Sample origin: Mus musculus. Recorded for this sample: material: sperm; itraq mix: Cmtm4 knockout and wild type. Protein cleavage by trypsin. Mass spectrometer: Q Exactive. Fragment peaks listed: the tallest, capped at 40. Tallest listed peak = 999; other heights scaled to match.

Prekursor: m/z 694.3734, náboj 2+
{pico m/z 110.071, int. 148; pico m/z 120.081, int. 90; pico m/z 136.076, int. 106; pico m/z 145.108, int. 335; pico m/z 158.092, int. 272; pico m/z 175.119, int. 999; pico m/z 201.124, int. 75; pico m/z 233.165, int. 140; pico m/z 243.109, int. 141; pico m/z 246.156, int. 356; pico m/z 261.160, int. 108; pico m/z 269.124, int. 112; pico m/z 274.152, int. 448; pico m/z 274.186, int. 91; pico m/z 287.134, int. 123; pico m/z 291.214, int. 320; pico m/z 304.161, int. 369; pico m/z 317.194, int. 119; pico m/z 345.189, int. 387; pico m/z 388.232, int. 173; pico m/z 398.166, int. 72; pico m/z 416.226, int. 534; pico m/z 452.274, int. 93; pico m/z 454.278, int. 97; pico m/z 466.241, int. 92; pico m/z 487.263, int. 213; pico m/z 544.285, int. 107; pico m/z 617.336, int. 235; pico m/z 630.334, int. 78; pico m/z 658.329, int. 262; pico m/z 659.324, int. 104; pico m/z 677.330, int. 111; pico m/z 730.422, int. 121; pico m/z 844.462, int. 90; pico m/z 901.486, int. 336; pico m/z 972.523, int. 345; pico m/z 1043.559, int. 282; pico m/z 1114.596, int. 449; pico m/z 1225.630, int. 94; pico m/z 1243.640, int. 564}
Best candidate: (itraq4)-EAAAGNIGGQTVR
Posterior probability: 99%
PTMs: an iTRAQ 4-plex tag on the N-terminus | Chemical formula: C54[13C]3H98N19[15N]O20 | Calculated mass: 1386.7337 Da | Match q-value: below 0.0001 | Source protein: Multifunctional protein CAD (Cad, B2RQC6) | Location: 359-371
Peaks accounted for:
- tag ion, 145.108
- y1-17, 158.092
- y1, 175.119
- TV internal, 201.124
- AGN internal, 243.109
- a1, 246.156
- GQT-18 internal, 269.124
- b1, 274.152
- y2, 274.186
- GQT internal, 287.134
- a2, 317.194
- b2, 345.189
- a3, 388.232
- b3, 416.226
- b4, 487.263
- b5, 544.285
- y6, 617.336
- a6, 630.334
- b6, 658.329
- y7, 730.422
- y8, 844.462
- y9, 901.486
- y10, 972.523
- y11, 1043.559
- y12, 1114.596